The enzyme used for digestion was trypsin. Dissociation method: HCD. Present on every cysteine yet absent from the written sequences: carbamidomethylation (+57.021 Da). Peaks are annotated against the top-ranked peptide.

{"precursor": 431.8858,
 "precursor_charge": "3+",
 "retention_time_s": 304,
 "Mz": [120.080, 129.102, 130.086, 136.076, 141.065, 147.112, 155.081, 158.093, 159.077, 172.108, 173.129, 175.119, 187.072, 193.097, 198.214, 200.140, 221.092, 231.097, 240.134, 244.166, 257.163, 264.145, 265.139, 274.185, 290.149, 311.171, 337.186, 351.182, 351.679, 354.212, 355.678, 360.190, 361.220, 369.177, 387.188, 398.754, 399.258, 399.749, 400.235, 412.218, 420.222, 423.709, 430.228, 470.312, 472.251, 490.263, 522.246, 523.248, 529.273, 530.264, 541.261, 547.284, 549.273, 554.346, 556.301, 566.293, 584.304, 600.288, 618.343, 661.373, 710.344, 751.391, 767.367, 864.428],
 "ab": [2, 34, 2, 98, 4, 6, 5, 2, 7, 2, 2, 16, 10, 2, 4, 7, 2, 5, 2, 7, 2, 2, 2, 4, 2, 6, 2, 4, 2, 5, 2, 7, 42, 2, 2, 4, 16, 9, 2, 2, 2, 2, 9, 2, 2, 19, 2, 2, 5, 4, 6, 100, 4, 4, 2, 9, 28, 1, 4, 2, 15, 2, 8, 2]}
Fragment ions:
| m/z | ion |
|---|---|
| 175.119 | y1 +R |
| 274.185 | y2 +V |
| 361.220 | y3 +S |
| 490.263 | y4 +E |
| 547.284 | y5 +G |
| 710.344 | y6 +Y |
| 355.678 | y6(2+) |
| 767.367 | y7 +G |
| 864.428 | y8 +P |
| 200.140 | b2 +AK |
| 430.228 | b4 +TE |
| 264.145 | b5(2+) +P |
| 584.304 | b6 +G |
| 158.093 | y1-17 |
| 257.163 | y2-17 |
| 172.108 | y3-18(2+) |
| 472.251 | y4-18 |
| 529.273 | y5-18 |
| 530.264 | y5-17 |
| 265.139 | y5-18(2+) |
| 423.709 | y8-18(2+) |
| 412.218 | b4-18 |
| 566.293 | b6-18 |
| 155.081 | int PG |
| 159.077 | int GE-28 |
| 187.072 | int GE |
| 193.097 | int GY-28 |
| 221.092 | int GY |
| 231.097 | int TE |
| 136.076 | imm Y |
Candidate: AKTEPGYGESVR (confidence 99%)
PTMs: none | Chemical formula: C55H88N16O20 | Mass error: -0.4 ppm | Intensity explained: 72% | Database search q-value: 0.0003